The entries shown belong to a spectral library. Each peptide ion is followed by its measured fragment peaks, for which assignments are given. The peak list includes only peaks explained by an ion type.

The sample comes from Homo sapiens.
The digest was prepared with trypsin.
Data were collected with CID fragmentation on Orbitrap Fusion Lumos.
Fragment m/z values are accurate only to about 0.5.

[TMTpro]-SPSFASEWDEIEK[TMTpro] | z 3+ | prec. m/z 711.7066
392.26 2 b1
451.30 13 y1
452.31 2 y1+i
580.38 15 y2
581.28 3 y2+i
693.47 100 y3
694.34 7 y3+i
721.02 8 b10^2
777.52 17 b11^2
794.36 2 b5
842.01 7 b12^2
1010.53 3 b7
1196.62 1 b8
Estimated probability: 99%